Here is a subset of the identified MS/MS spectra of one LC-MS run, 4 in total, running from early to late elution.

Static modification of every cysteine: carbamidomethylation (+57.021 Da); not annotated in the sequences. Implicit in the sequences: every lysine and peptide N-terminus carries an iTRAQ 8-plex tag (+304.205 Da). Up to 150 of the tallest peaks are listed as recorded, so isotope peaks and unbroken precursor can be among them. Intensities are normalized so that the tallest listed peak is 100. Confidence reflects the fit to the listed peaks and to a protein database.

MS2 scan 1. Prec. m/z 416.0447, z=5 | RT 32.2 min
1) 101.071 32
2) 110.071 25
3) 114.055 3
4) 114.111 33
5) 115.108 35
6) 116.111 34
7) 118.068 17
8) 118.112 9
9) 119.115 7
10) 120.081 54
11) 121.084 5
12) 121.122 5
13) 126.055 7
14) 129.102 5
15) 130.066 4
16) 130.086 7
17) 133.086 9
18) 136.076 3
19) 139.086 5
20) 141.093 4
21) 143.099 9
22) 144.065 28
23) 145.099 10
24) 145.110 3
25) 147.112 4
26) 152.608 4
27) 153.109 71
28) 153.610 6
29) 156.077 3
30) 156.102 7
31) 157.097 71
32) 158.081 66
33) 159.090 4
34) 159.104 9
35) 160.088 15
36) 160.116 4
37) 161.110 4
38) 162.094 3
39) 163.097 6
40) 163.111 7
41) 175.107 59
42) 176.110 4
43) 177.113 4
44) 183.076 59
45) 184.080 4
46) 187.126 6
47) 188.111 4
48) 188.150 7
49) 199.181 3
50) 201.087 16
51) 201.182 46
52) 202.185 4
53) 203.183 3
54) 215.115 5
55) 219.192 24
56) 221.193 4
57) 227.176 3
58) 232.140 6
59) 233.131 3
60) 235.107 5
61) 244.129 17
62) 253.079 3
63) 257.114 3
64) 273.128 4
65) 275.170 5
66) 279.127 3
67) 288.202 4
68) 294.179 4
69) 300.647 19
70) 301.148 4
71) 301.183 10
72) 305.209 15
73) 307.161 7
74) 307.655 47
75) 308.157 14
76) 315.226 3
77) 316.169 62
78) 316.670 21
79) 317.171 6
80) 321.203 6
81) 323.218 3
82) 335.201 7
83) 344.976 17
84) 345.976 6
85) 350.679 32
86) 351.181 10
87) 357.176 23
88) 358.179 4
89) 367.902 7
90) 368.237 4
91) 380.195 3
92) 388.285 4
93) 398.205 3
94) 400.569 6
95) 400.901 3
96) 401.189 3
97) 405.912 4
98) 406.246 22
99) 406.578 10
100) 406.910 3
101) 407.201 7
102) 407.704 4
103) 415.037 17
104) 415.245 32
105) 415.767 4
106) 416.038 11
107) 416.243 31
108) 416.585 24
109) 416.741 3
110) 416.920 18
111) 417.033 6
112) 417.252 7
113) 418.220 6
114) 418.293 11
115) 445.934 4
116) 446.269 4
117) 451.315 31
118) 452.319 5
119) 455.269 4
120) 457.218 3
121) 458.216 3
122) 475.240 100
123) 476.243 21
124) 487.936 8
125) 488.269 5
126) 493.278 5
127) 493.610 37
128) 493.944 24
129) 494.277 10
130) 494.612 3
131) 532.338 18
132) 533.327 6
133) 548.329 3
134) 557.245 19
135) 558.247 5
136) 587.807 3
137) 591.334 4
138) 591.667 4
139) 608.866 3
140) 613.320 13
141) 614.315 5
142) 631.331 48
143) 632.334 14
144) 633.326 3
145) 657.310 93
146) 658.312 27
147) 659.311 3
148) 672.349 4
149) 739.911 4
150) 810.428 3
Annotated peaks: 451.32 y1 +K, 418.29 b1 +L, 532.34 b2 +N, 335.20 b3++ +H, 367.90 b4+++ +K, 608.87 b5++ +D, 406.25 b5+++, 455.27 b6+++ +F, 739.91 b7++ +D, 493.61 b7+++, 110.07 Imm-H, 305.21 intact tag, 114.11 reporter ion, 115.11 reporter ion, 116.11 reporter ion, 118.11 reporter ion, 119.12 reporter ion, 121.12 reporter ion, 368.24 b4+++ 13C, 406.58 b5+++ 13C, 406.91 b5+++ 13C2, 452.32 y1 13C, 493.94 b7+++ 13C, 494.28 b7+++ 13C2, 494.61 b7+++ 13C3
Peptide: LNHKDFDFK
ID confidence: high, 90%
Share of listed intensity explained: 18%
Backbone bonds with an ion: 8 of 8
Neutral mass: 2075.187 Da

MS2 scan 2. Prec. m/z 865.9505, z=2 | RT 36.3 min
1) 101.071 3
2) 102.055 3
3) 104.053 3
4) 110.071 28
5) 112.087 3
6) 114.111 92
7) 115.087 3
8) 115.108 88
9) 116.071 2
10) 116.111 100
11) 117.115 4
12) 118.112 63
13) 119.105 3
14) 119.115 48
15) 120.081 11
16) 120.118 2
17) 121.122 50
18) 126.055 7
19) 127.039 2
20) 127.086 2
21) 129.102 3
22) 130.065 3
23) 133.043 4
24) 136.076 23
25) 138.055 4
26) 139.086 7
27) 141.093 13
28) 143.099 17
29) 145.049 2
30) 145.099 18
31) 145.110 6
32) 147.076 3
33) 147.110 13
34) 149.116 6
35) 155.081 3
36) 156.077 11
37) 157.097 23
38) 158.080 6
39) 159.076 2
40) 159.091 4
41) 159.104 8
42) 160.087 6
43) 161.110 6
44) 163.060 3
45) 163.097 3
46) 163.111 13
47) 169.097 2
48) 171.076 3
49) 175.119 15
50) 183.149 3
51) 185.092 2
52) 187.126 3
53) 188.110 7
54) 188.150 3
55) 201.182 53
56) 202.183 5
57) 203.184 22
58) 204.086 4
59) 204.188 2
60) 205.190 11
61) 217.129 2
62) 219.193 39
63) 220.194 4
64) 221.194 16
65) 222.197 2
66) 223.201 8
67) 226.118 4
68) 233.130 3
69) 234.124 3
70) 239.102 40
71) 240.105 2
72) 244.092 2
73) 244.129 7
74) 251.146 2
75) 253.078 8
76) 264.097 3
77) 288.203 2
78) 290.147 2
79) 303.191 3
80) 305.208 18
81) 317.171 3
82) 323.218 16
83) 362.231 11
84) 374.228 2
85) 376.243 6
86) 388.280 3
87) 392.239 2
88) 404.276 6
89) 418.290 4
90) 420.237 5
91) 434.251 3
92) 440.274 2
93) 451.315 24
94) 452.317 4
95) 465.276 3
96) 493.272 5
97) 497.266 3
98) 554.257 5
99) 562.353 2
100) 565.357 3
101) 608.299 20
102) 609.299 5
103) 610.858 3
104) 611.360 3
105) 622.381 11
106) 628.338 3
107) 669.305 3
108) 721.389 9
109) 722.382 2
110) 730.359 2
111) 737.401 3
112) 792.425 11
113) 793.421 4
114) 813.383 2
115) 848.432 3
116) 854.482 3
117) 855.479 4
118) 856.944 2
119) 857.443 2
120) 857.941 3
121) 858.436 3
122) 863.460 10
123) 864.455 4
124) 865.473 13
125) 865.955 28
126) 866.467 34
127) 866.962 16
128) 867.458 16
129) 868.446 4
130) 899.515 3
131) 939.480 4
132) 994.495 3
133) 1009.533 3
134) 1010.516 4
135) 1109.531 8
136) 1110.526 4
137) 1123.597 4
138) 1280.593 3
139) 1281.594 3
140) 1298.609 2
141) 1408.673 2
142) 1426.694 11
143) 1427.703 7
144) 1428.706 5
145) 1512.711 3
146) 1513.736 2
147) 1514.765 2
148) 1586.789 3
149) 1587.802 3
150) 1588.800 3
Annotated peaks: 451.32 y1 +K, 565.36 y2 +N, 622.38 y3 +G, 737.40 y4 +D, 868.45 y5 +M, 939.48 y6 +A, 1010.52 y7 +A, 1123.60 y8 +L, 362.23 b1 +G, 493.27 b2 +M, 608.30 b3 +D, 721.39 b4 +L, 792.43 b5 +A, 863.46 b6 +A, 994.50 b7 +M, 1109.53 b8 +D, 1280.59 b10 +GN, 465.28 a2, 856.94 precursor-H2O++, 865.96 precursor++, 104.05 Imm-M, 114.11 reporter ion, 115.11 reporter ion, 116.11 reporter ion, 117.12 reporter ion, 118.11 reporter ion, 119.11 reporter ion, 119.12 reporter ion, 120.12 reporter ion, 121.12 reporter ion, 452.32 y1 13C, 609.30 b3 13C, 857.44 precursor-H2O++ 13C, 857.94 precursor-H2O++ 13C2, 858.44 precursor-H2O++ 13C3, 1110.53 b8 13C, 1281.59 b10 13C
Peptide: GMDLAAMDGNK
ID confidence: very high, 99%
Share of listed intensity explained: 44%
Backbone bonds with an ion: 10 of 10
Neutral mass: 1729.886 Da

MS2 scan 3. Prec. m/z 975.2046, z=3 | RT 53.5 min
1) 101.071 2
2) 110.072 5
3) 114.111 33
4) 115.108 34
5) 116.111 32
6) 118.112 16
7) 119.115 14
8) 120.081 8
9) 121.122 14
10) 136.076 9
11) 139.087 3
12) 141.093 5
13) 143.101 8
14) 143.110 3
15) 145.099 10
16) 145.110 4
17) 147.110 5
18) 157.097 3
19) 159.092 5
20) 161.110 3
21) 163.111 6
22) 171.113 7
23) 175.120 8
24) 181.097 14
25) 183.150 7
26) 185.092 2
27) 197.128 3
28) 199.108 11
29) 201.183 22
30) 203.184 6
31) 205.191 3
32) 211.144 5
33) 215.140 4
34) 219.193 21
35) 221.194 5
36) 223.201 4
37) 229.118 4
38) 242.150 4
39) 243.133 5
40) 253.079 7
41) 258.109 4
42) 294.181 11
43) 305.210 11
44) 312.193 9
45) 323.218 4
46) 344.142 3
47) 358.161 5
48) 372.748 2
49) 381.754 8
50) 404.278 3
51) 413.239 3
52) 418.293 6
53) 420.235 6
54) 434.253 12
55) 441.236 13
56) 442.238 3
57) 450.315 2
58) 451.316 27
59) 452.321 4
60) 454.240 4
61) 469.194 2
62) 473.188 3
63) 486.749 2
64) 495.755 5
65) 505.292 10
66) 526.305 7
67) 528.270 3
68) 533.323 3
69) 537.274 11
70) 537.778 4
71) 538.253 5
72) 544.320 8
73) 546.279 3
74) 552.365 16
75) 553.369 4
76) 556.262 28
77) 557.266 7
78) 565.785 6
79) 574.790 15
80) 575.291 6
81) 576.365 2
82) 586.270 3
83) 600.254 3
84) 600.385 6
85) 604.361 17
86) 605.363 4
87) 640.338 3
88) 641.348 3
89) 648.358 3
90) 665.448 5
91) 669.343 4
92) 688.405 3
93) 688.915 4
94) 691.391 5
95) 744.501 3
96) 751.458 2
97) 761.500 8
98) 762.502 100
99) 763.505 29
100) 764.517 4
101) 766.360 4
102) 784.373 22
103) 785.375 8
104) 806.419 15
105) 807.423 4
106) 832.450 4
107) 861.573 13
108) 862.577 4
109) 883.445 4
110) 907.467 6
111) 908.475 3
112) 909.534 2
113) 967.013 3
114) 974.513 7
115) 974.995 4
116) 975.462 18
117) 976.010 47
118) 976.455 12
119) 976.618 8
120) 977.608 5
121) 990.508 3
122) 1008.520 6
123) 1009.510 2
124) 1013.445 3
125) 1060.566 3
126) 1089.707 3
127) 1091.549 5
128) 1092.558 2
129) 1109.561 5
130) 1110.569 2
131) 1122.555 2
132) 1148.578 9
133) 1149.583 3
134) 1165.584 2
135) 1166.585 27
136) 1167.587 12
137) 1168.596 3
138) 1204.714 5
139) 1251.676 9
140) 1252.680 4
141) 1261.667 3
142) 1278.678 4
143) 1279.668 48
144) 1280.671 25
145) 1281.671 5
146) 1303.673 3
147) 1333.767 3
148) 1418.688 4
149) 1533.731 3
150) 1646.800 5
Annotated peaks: 451.32 y1 +K, 552.37 y2 +T, 665.45 y3 +L, 762.50 y4 +P, 381.75 y4++, 861.57 y5 +V, 1204.71 y8 +DLD, 434.25 b1 +E, 505.29 b2 +A, 604.36 b3 +V, 691.39 b4 +S, 806.42 b5 +D, 907.47 b6 +T, 1008.52 b7 +T, 1109.56 b8 +T, 1166.59 b9 +G, 1279.67 b10 +L, 372.75 y4-H2O++, 990.51 b7-H2O, 1091.55 b8-H2O, 1148.58 b9-H2O, 1261.67 b10-H2O, 576.37 a3, 1251.68 a10, 171.11 int(AV), 181.10 int(PT-H2O), 183.15 int(LP-CO), 197.13 int(VP), 199.11 int(PT), 211.14 int(LP), 215.14 int(TL), 229.12 int(DL), 243.13 int(LE), 294.18 int(LPT-H2O), 312.19 int(LPT), 344.14 int(DLD), 358.16 int(LED), 441.24 int(PTLE), 473.19 int(EDLD), 556.26 int(PTLED), 669.34 int(PTLEDL), 305.21 intact tag, 114.11 reporter ion, 115.11 reporter ion, 116.11 reporter ion, 118.11 reporter ion, 119.12 reporter ion, 121.12 reporter ion, 442.24 int(PTLE) 13C, 452.32 y1 13C, 553.37 y2 13C, 557.27 int(PTLED) 13C, 605.36 b3 13C, 763.51 y4 13C, 807.42 b5 13C, 862.58 y5 13C, 908.48 b6 13C, 1092.56 b8-H2O 13C, 1110.57 b8 13C, 1149.58 b9-H2O 13C, 1167.59 b9 13C, 1168.60 b9 13C2, 1252.68 a10 13C, 1280.67 b10 13C, 1281.67 b10 13C2
Peptide: EAVSDTTTGLPTLEDLDVPLTK
ID confidence: very high, 99%
Share of listed intensity explained: 60%
Backbone bonds with an ion: 16 of 21
Neutral mass: 2922.592 Da

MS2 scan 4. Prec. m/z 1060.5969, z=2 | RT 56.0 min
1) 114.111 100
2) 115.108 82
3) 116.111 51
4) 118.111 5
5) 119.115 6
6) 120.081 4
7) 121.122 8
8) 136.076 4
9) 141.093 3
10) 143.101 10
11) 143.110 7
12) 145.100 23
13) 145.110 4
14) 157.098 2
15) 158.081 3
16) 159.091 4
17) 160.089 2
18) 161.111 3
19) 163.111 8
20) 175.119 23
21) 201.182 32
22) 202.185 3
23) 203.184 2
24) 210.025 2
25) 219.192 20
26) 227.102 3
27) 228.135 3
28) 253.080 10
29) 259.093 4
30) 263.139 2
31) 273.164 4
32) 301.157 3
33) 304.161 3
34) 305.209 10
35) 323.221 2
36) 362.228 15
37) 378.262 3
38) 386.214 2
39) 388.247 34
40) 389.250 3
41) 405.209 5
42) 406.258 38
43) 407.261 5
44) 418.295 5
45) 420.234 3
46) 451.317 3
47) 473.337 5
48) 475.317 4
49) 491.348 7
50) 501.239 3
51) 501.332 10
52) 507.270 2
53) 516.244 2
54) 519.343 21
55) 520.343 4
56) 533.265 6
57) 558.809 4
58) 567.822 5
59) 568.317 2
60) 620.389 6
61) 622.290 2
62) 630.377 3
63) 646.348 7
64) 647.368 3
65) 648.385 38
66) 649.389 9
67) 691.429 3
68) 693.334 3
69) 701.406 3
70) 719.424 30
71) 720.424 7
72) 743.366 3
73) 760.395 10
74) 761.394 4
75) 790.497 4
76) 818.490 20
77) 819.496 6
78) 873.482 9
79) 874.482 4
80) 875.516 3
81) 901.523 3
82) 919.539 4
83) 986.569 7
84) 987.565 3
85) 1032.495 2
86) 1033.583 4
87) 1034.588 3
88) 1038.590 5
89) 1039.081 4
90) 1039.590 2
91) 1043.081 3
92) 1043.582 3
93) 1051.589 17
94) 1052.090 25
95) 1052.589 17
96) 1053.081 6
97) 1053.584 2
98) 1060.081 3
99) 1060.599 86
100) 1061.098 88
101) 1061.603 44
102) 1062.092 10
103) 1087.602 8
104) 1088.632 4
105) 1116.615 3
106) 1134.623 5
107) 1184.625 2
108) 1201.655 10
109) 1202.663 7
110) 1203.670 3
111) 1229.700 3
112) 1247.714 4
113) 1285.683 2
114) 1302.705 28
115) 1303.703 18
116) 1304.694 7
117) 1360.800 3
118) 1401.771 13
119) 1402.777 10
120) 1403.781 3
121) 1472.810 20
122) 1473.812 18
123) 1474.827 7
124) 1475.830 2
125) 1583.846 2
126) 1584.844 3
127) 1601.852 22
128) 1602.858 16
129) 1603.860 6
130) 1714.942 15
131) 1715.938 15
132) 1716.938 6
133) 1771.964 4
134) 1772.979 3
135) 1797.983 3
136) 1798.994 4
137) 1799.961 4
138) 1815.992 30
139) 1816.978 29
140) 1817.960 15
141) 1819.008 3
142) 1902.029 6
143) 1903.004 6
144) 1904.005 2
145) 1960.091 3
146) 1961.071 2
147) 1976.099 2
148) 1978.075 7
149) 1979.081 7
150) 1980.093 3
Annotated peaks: 175.12 y1 +R, 304.16 y2 +E, 405.21 y3 +T, 533.27 y4 +Q, 646.35 y5 +L, 760.40 y6 +N, 873.48 y7 +L, 986.57 y8 +L, 1087.60 y9 +T, 1201.66 y10 +N, 1302.71 y11 +T, 1401.77 y12 +V, 1472.81 y13 +A, 1601.85 y14 +E, 1714.94 y15 +I, 406.26 b1 +T, 519.34 b2 +I, 648.39 b3 +E, 719.42 b4 +A, 818.49 b5 +V, 919.54 b6 +T, 1033.58 b7 +N, 1134.62 b8 +T, 1247.71 b9 +L, 1360.80 b10 +L, 516.24 y4-NH3, 743.37 y6-NH3, 1184.63 y10-NH3, 1285.68 y11-NH3, 1583.85 y14-H2O, 1584.84 y14-NH3, 501.33 b2-H2O, 630.38 b3-H2O, 701.41 b4-H2O, 901.52 b6-H2O, 1116.62 b8-H2O, 1229.70 b9-H2O, 1798.99 b14-H2O, 378.26 a1, 491.35 a2, 620.39 a3, 691.43 a4, 790.50 a5, 1051.59 precursor-H2O++, 1052.09 precursor-NH3++, 1060.60 precursor++, 228.14 int(LN), 114.11 reporter ion, 115.11 reporter ion, 116.11 reporter ion, 118.11 reporter ion, 119.12 reporter ion, 121.12 reporter ion, 407.26 b1 13C, 520.34 b2 13C, 649.39 b3 13C, 720.42 b4 13C, 761.39 y6 13C, 819.50 b5 13C, 874.48 y7 13C, 987.57 y8 13C, 1034.59 b7 13C, 1052.59 precursor-NH3++ 13C, 1053.08 precursor-NH3++ 13C2, 1053.58 precursor-NH3++ 13C3, 1061.10 precursor++ 13C, 1061.60 precursor++ 13C2, 1202.66 y10 13C, 1203.67 y10 13C2, 1303.70 y11 13C, 1402.78 y12 13C, 1403.78 y12 13C2, 1473.81 y13 13C, 1474.83 y13 13C2, 1475.83 y13 13C3, 1602.86 y14 13C, 1603.86 y14 13C2, 1715.94 y15 13C, 1716.94 y15 13C2
Peptide: TIEAVTNTLLNLQTER
ID confidence: very high, 99%
Share of listed intensity explained: 72%
Backbone bonds with an ion: 15 of 15
Neutral mass: 2119.179 Da

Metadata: In terms of species, the sample is from Penaeus vannamei. Experimental condition: material: hepatopancreas; treatment: white spot syndrome virus infection; time: 12 h post infection. enzyme=trypsin. Acquisition was done on Q Exactive HF.